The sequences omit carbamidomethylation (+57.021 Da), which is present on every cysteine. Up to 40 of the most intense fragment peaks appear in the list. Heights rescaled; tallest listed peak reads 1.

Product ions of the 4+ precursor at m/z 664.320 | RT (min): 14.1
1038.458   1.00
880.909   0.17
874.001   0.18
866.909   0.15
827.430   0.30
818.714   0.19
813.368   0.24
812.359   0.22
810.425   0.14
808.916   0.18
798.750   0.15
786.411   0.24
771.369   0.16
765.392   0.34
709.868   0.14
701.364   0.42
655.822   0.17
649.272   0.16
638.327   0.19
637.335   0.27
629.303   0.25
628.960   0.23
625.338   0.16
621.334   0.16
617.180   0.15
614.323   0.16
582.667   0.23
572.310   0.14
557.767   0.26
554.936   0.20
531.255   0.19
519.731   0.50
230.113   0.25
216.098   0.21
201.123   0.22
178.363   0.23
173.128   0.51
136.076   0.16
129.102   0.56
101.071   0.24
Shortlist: {"TVKETVCPRTTQQSPEDCDFKK": "fairly high, 90%"}
Modifications: only the fixed ones
Formula: C110H180N32O40S2
Calculated monoisotopic mass: 2653.2476 Da
Cleavages seen: 6 of 21
From protein: Cathelicidin antimicrobial peptide (CAMP, P49913)
Residues: 80-101
Neutral mass: 2653.251 Da
Cleavage: one end was not made by the enzyme
Order not fixed by the main ion series: T1-V2, K3-T11, P15-E16, D17-K22
Ions assigned: 101.071 is immonium Q; 129.102 is y1-H2O; 173.128 is a2; 201.123 is b2; 519.731 is y8^2; 637.335 is b11^2; 701.364 is b12^2; 765.392 is b13^2; 808.916 is b14^2; 812.359 is y6; 818.714 is y20^3; 1038.458 is y8

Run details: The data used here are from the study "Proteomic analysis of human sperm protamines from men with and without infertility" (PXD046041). Sample species: Homo sapiens. Sample conditions: material: sperm; extract: acid-extracted protamines, gel bands of protamine 1 and 2. Proteolysis: chymotrypsin. Acquisition was done on Orbitrap Fusion Lumos.